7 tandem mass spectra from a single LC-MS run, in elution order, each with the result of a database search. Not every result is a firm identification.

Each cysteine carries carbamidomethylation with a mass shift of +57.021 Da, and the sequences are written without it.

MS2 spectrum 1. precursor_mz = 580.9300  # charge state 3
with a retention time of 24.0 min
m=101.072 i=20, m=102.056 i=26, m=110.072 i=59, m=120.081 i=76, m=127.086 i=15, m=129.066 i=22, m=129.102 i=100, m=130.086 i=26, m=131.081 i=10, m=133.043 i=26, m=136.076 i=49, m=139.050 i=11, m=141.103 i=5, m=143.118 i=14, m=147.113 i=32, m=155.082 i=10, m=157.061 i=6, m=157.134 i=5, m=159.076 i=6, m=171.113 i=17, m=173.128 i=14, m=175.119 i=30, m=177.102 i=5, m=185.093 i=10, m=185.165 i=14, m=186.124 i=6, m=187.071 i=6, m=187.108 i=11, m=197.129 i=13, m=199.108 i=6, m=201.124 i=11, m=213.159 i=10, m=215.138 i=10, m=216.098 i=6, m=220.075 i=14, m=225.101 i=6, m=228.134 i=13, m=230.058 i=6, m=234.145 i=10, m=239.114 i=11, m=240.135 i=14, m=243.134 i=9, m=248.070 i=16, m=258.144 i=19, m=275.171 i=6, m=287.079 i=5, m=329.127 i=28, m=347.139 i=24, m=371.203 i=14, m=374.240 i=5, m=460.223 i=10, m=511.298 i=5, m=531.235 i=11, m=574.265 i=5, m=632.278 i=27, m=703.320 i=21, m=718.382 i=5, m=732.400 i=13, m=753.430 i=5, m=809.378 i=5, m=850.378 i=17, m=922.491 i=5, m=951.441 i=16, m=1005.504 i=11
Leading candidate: CSVINSQ[+0.9840]TFATCHSK
Estimated confidence: 40%
Competing matches: CSVINSQTFATCHSK selected as M+1 - 40%; CSVIN[+0.9840]SQTFATCHSK - 15%
Measured neutral mass: 1739.768 Da
Peak annotations, taking the likeliest candidate: imm H 110.072, imm F 120.081, y1-H2O 129.102, y1-NH3 130.086, a1 133.043, y1 147.113, y3-H2O²⁺ 177.102, internal-VI-CO 185.165, internal-SV 187.108, internal-VI 213.159, a2 220.075, internal-HS 225.101, internal-IN 228.134, b2-H2O 230.058, y2 234.145, b2 248.070, b3-H2O 329.127, b3 347.139, y3 371.203, b4 460.223, y4 531.235, b5 574.265, y5 632.278, y6 703.320, y8 951.441

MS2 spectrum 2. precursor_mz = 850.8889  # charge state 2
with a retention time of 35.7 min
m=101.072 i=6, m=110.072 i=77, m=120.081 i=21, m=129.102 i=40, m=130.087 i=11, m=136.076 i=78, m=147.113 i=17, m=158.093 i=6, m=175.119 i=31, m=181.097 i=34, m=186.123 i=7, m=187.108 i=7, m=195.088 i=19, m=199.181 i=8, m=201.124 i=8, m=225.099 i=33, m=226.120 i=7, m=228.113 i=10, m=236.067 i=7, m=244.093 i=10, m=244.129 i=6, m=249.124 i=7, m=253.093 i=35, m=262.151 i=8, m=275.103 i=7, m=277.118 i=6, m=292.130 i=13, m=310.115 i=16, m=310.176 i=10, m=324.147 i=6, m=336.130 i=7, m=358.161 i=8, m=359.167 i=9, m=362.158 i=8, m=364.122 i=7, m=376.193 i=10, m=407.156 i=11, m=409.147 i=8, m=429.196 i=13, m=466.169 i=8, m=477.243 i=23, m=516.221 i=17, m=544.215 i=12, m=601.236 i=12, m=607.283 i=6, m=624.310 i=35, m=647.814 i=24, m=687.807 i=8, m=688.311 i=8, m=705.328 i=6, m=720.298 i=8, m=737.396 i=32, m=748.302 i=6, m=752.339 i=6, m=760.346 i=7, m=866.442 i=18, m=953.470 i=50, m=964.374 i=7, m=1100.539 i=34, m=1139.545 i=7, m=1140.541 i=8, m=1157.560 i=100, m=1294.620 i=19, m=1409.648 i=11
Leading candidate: YQDHGFSEIFTNSR
Estimated confidence: 99%
Formula: C75H105N21O25
Measured neutral mass: 1699.763 Da
Peak annotations: imm Q 101.072, imm H 110.072, imm F 120.081, imm Y 136.076, y1-NH3 158.093, y1 175.119, internal-HG 195.088, internal-DH-CO 225.099, internal-QD 244.093, internal-FT 249.124, internal-DH 253.093, y2 262.151, b2-NH3 275.103, b2 292.130, internal-DHG 310.115, y3-NH3 359.167, y3 376.193, b3 407.156, y4 477.243, a4 516.221, b4 544.215, b5 601.236, y5-NH3 607.283, y5 624.310, y11²⁺ 647.814, y12²⁺ 705.328, y6 737.396, b6 748.302, y13-H2O²⁺ 760.346, y7 866.442, y8 953.470, b8 964.374, y9 1100.539, y10-H2O 1139.545, y10-NH3 1140.541, y10 1157.560, y11 1294.620, y12 1409.648

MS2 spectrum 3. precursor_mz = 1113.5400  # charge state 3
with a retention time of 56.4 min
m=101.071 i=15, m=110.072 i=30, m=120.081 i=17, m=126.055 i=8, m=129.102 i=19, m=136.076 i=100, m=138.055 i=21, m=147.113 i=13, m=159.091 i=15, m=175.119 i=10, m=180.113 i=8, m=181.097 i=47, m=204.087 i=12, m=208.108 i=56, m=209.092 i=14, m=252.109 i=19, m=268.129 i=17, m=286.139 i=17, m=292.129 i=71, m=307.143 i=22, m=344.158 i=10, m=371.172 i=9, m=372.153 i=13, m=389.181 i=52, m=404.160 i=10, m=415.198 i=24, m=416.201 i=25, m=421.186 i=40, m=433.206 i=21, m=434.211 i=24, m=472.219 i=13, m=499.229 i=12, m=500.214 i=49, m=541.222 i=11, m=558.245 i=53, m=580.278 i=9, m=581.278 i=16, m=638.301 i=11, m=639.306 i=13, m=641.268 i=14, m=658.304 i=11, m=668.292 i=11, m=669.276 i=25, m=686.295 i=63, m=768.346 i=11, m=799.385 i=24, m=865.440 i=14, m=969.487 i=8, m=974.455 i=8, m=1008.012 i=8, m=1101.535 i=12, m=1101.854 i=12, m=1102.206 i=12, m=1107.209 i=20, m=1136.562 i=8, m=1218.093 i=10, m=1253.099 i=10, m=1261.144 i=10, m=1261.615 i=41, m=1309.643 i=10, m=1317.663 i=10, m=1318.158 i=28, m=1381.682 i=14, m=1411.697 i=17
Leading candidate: QPYQWLSYQEVADRAEFLGSGLLQHNCK selected as M+1
Estimated confidence: 90%
Formula: C149H221N41O45S
Measured neutral mass: 3337.598 Da (M+1 peak)
Peak annotations: a1 101.071, imm H 110.072, imm F 120.081, y1-H2O 129.102, imm Y 136.076, y1 147.113, imm W 159.091, b2-H2O 208.108, b2-NH3 209.092, internal-HN 252.109, internal-VAD 286.139, internal-YQ 292.129, y2 307.143, b3-H2O 371.172, b3-NH3 372.153, b3 389.181, y3-NH3 404.160, y3 421.186, b4-H2O 499.229, b4-NH3 500.214, y4-NH3 541.222, y4 558.245, y5-NH3 669.276, y5 686.295, y6 799.385, y15²⁺ 865.440, y8 969.487, b16-NH3²⁺ 974.455, y18²⁺ 1008.012, precursor-H2O³⁺ 1107.209, y20²⁺ 1136.562, y21²⁺ 1218.093, y22-NH3²⁺ 1253.099, y22²⁺ 1261.615, y23-NH3²⁺ 1309.643, b23-H2O²⁺ 1317.663, y23²⁺ 1318.158, b24-H2O²⁺ 1381.682

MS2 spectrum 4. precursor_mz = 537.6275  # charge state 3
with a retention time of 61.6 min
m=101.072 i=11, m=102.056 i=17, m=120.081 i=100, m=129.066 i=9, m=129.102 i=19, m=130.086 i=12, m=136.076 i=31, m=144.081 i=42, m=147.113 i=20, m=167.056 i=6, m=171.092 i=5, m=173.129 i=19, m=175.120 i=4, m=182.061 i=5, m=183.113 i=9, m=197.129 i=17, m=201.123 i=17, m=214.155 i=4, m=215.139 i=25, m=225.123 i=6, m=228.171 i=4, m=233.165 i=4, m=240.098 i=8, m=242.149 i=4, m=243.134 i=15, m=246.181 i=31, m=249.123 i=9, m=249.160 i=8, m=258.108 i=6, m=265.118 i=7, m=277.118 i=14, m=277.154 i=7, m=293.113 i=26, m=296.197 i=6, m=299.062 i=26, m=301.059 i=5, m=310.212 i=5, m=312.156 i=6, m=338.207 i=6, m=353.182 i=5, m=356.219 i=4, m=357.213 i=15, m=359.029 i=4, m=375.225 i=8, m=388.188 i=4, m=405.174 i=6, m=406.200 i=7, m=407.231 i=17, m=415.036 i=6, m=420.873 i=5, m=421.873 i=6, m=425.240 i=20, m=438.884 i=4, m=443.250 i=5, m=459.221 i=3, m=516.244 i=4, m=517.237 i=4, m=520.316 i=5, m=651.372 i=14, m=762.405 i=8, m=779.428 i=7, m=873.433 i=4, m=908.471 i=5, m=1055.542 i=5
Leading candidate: ELISIFEQIYEVK
Estimated confidence: 99%
Formula: C76H119N15O23
Measured neutral mass: 1609.861 Da
Peak annotations: imm Q 101.072, a1 102.056, imm F 120.081, y1-H2O 129.102, y1-NH3 130.086, imm Y 136.076, y1 147.113, internal-IS-CO 173.129, internal-IS-H2O 183.113, internal-IS 201.123, internal-QI-CO 214.155, a2 215.139, b2-H2O 225.123, y2-H2O 228.171, internal-EQ-H2O 240.098, internal-QI 242.149, b2 243.134, y2 246.181, internal-FE-CO 249.123, internal-IY-CO 249.160, internal-EQ 258.108, internal-YE-CO 265.118, internal-FE 277.118, internal-IY 277.154, internal-YE 293.113, b3-H2O 338.207, b3 356.219, y3-H2O 357.213, y3 375.225, internal-IYE-H2O 388.188, internal-FEQ 405.174, internal-IYE 406.200, b4-H2O 425.240, b4 443.250, y5 651.372, y6-NH3 762.405, y6 779.428, y7 908.471, y8 1055.542

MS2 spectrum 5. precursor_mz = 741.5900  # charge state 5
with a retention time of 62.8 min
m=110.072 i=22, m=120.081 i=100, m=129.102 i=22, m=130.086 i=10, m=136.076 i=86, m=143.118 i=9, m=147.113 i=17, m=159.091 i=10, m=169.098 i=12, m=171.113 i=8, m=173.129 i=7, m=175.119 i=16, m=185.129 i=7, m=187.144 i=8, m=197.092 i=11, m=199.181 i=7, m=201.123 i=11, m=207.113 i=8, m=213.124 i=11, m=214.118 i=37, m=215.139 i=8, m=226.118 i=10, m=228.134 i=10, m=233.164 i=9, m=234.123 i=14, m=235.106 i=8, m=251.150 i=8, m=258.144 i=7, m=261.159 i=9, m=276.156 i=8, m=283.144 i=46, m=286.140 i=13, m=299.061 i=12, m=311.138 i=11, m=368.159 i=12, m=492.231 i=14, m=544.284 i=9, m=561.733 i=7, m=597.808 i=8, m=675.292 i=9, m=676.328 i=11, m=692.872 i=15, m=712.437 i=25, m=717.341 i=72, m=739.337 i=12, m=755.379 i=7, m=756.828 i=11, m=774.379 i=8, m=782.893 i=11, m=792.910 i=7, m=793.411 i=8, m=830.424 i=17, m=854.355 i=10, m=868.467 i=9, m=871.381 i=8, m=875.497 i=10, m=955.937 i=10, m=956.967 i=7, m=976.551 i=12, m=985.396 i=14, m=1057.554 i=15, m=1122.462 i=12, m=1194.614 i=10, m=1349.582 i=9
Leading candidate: VNFSSLDIHLHTEALLNTINYLHNILPQSEEK selected as M+1
Estimated confidence: 90%
Formula: C166H260N44O52
Measured neutral mass: 3702.914 Da (M+1 peak)
Peak annotations: imm H 110.072, imm F 120.081, y1-H2O 129.102, y1-NH3 130.086, imm Y 136.076, y1 147.113, internal-SL-CO 173.129, internal-AL 185.129, internal-TI-CO 187.144, b2-NH3 197.092, internal-SL 201.123, internal-FS-CO 207.113, b2 214.118, internal-TI 215.139, internal-PQ 226.118, internal-LN 228.134, internal-FS 235.106, internal-IH 251.150, y2-H2O 258.144, y2 276.156, internal-HTE 368.159, y4 492.231, y10²⁺ 597.808, y6 717.341, b14-NH3²⁺ 774.379, b14²⁺ 782.893, y13²⁺ 792.910, y13²⁺+i 793.411, y7 830.424, y9 1057.554, y10 1194.614

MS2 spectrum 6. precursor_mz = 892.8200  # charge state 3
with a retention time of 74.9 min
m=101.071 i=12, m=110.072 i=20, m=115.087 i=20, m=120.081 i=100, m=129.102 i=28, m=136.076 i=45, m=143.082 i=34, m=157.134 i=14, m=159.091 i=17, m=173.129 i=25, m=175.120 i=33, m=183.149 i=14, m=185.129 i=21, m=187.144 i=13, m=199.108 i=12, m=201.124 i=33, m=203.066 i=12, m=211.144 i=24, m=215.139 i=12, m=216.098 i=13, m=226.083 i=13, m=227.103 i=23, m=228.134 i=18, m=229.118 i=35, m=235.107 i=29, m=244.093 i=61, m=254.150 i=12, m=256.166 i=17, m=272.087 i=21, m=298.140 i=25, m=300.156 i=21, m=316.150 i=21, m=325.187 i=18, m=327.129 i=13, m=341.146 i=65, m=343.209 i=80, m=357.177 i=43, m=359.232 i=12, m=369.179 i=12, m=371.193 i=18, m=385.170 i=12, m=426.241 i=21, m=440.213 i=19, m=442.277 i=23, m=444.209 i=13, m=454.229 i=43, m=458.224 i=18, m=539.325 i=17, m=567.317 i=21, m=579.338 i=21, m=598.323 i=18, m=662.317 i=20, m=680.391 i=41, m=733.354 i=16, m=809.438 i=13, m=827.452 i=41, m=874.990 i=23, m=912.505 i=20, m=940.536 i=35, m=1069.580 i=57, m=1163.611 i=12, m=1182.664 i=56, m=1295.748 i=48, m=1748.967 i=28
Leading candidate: AALDSINELPENILLELFTHVPAR selected as M+1
Estimated confidence: 90%
Formula: C121H195N31O37
Measured neutral mass: 2675.438 Da (M+1 peak)
Peak annotations: imm H 110.072, a2 115.087, imm F 120.081, b2 143.082, internal-AL-CO 157.134, internal-SI-CO 173.129, y1 175.120, internal-LP-CO 183.149, internal-AL 185.129, internal-PE-CO 199.108, internal-SI 201.124, internal-DS 203.066, internal-LP 211.144, internal-NE-CO 216.098, internal-NE-H2O 226.083, internal-PE 227.103, internal-IN 228.134, internal-LD 229.118, internal-NE 244.093, b3 256.166, internal-LDS-H2O 298.140, internal-ALD 300.156, internal-LDS 316.150, internal-PEN 341.146, y3 343.209, internal-INE 357.177, b4 371.193, b5-H2O 440.213, y4 442.277, internal-SINE 444.209, internal-NELP 454.229, b5 458.224, internal-PENIL 567.317, y5 579.338, y6 680.391, y7-H2O 809.438, y7 827.452, y15²⁺ 874.990, y8 940.536, y9 1069.580, y10 1182.664, y11 1295.748, y15 1748.967

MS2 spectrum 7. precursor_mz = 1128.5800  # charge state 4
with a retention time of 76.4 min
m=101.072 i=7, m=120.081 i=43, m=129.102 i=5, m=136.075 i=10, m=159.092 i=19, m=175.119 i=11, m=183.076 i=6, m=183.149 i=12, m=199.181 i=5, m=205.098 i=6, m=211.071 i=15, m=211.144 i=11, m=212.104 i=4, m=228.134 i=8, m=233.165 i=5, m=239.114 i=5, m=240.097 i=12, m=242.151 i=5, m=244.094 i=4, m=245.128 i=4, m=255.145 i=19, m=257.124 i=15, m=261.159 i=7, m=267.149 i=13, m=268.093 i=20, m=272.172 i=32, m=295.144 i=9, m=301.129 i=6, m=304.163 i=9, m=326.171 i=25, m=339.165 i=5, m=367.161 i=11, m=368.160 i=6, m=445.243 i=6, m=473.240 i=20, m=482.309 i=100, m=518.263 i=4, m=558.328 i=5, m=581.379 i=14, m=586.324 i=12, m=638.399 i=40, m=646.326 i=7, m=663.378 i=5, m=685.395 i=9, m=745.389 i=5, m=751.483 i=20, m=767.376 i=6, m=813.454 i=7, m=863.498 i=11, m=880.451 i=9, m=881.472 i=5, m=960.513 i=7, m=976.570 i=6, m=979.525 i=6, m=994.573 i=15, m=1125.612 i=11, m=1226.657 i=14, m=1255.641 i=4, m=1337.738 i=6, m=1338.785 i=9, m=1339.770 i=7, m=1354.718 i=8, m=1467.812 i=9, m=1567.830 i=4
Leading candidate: FFPLDFIVQFLEQQVCTLNWDVGFVIQTMNEIGVPLPR selected as M+1
Estimated confidence: 55%
Competing matches: FFPLDFIVQ[+0.9840]FLEQQVCTLNWDVGFVIQTMNEIGVPLPR - 25%
Measured neutral mass: 4510.291 Da (M+1 peak)
Peak annotations, taking the likeliest candidate: imm Q 101.072, imm F 120.081, imm W 159.092, y1 175.119, internal-PL-CO 183.149, internal-GF 205.098, internal-PL 211.144, internal-VQ 228.134, internal-FI-CO 233.165, internal-IQ 242.151, internal-NE 244.094, internal-FP 245.128, y2-NH3 255.145, internal-QQ 257.124, internal-FI 261.159, a2 267.149, y2 272.172, b2 295.144, internal-NW 301.129, internal-PLD 326.171, internal-FPLD 473.240, y4 482.309, internal-QFLE 518.263, y5 581.379, internal-PLDFI 586.324, y6 638.399, internal-PLDFIV 685.395, y7 751.483, b6 767.376, y8-NH3 863.498, b7 880.451, b8 979.525, y9 994.573, y10 1125.612, y11 1226.657, y12 1354.718, y13 1467.812

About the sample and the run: Sample: Homo sapiens. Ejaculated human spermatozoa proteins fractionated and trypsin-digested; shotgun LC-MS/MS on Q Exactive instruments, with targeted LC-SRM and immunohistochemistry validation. Sample details: material: ejaculated spermatozoa. The proteins underwent trypsin digestion. Fragmentation = HCD.